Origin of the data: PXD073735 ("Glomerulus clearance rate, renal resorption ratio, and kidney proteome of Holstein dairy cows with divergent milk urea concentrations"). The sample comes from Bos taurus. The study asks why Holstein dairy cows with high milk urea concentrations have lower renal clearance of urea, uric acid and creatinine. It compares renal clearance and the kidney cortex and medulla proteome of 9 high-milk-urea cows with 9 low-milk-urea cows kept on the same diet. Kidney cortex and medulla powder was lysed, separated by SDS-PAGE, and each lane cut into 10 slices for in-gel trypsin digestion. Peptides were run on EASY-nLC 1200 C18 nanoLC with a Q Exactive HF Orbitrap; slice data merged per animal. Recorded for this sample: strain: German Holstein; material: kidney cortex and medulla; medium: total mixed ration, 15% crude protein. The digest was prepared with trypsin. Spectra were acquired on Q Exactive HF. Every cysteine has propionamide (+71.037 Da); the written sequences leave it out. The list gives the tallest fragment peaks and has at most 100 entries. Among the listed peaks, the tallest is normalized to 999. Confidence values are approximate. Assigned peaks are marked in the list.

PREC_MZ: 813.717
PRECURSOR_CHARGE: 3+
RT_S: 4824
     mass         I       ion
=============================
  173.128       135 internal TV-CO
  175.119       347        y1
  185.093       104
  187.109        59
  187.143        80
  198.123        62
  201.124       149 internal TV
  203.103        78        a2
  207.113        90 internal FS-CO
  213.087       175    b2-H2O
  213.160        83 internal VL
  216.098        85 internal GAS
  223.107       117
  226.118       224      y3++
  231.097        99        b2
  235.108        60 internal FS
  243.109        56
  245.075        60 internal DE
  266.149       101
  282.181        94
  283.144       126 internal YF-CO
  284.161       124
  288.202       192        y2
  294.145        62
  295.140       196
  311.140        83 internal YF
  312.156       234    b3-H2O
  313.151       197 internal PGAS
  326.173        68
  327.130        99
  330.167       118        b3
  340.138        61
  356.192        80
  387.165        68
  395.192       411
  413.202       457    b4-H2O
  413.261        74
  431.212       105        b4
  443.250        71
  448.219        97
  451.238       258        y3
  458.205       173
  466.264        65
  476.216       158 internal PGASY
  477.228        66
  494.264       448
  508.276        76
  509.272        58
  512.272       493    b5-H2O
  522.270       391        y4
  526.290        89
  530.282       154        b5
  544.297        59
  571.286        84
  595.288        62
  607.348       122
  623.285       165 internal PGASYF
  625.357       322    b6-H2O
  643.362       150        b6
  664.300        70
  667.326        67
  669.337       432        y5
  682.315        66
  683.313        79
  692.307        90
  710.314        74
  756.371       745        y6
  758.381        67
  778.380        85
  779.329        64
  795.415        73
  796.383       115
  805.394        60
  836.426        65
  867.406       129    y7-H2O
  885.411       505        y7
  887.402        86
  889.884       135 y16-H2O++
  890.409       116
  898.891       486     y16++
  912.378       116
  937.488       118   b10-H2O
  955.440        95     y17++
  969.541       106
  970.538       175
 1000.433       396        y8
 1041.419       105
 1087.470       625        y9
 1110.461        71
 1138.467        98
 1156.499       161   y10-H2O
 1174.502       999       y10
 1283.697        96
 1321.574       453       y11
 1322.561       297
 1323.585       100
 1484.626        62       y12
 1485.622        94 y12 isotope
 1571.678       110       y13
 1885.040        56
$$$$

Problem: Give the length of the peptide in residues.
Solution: 22 residues.

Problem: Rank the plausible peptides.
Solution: ETVTVLPGASYFSSDESFAM[Dioxidation]IR [strong]

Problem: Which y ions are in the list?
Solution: y1, y2, y3, y4, y5, y6, y7, y8, y9, y10, y11, y12, y13, y16 and y17.